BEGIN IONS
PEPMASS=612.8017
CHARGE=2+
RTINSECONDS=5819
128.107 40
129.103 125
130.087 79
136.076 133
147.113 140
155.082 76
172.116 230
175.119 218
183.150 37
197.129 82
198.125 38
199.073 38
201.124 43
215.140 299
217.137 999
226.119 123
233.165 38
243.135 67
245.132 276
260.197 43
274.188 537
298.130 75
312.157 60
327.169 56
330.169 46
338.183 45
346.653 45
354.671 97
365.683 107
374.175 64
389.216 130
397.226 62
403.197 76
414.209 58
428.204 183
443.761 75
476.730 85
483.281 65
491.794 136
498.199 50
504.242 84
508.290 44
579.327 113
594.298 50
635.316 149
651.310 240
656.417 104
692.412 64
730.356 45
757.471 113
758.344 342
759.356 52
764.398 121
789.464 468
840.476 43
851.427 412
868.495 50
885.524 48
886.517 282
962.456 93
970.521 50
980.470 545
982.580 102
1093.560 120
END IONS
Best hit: MLESLFDDVR - near certain, 99%
Modified residues: none; Formula: C53H85N13O18S; Cleavages seen: 9 of 9; Protein: Signal peptidase complex catalytic subunit SEC11 (692977, Q2F5L1); Protein positions: 1-10
Fragment annotation: a2 (217.14), y8 (980.47), y2 (274.19), y7 (851.43), LE-CO internal (215.14), b2 (245.13), y5 (651.31), y1 (175.12), y3 (389.22), y6 (764.40), y9 (1093.56), y8-H2O (962.46), y4 (504.24), LE internal (243.14), b3 (374.18), LES-H2O internal (312.16), LES internal (330.17), SL internal (201.12)

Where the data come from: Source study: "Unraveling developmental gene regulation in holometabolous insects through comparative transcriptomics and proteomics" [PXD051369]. Species of origin: Bombyx mori. Experimental condition: material: whole animal; time: pupa, day 3 post-pupation; stage: pupa. Protease for the digest: trypsin. Spectra were recorded on Orbitrap Exploris 480 using HCD fragmentation.